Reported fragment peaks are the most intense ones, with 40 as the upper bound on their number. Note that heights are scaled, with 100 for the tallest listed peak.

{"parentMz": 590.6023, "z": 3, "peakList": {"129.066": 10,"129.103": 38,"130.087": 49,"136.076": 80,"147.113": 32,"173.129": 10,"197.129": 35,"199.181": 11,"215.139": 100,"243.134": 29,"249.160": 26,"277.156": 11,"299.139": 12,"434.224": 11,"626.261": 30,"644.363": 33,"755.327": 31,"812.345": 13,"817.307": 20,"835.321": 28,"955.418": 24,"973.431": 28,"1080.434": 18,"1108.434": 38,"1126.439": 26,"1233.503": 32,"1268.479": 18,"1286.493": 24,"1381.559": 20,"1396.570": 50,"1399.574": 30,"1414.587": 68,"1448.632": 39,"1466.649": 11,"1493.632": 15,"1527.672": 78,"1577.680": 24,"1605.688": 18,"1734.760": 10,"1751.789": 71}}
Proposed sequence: ELLYYDYQPLSAEK, carrying a calcium ion in place of two protons (+37.947 Da) at an undetermined site - highly likely, 90%
Observed mass: 1768.785 Da
Labelled peaks: y1-H2O = 129.103; y1-NH3 = 130.087; immonium Y = 136.076; y1 = 147.113; a2 = 215.139; b2 = 243.134; int LY-CO = 249.160; int LY = 277.156; y4 = 434.224; y10++ = 626.261; y6 = 644.363; y12-H2O++ = 755.327; b6-H2O = 817.307; b6 = 835.321; b8-H2O = 1108.434; b8 = 1126.439; y10-H2O = 1233.503; y11-H2O = 1396.570; y11 = 1414.587; y12 = 1527.672; b13-H2O = 1605.688

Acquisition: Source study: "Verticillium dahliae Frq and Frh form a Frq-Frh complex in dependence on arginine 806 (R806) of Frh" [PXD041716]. Organism: Verticillium dahliae JR2. Sample conditions: strain: JR2; material: mycelium; medium: simulated xylem medium; time: 2 days; extract: GFP pull-down eluate. Proteins were digested with trypsin. Measured on Q Exactive HF. Fragment m/z values are singly charged equivalents where a charge could be assigned, and as recorded otherwise.